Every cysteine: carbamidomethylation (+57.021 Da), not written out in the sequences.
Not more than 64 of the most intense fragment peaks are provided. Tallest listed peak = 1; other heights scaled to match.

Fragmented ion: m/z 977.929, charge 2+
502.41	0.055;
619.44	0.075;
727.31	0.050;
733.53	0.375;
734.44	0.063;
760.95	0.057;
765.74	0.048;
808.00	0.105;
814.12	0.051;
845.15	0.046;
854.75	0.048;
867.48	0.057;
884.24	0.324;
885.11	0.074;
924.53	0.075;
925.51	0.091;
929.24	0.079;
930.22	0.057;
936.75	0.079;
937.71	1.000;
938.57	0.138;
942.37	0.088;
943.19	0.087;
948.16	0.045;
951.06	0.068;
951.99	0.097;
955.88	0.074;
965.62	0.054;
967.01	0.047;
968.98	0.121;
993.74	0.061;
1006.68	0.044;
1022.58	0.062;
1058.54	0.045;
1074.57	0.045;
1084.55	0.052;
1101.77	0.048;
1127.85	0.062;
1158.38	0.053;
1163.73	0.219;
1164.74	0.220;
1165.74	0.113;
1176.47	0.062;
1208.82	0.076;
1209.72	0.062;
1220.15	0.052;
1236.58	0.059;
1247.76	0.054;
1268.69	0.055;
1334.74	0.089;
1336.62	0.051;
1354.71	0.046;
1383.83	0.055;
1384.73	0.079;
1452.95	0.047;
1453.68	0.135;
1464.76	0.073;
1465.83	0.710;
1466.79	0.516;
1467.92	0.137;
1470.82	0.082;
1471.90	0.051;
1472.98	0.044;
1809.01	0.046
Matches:
* EMSAAMSAQDGSDLEWVK (prob. 0.85)
* EMSAAM(+15.99)AAQDGSDLEWVK (prob. 0.05)
Different peptides fit this precursor.
Formula: C81H127N21O31S2
Matched intensity: 27%
Backbone bonds with an ion: 5 of 17
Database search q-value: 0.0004
From protein: SAM-dependent methyltransferase (B2M23_09430, A0AAC9QUE7)
Protein positions: 95-112
Species: Eubacterium limosum
Order taken from the database: E1-A5, Q9-D10, G11-K18
Assigned peaks (first sequence): {"733.53": "y(13)(2+)", "968.98": "parent-18(2+)", "1022.58": "b(10)", "1176.47": "y(10)", "1247.76": "y(11)", "1334.74": "y(12)", "1465.83": "y(13)", "1466.79": "y(13) iso1"}

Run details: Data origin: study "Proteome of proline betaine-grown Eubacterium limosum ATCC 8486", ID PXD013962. In terms of species, the sample is from Eubacterium limosum. Proteolysis: trypsin. The data come from Orbitrap Fusion. Low-resolution MS/MS; allow 0.5 m/z on fragment masses.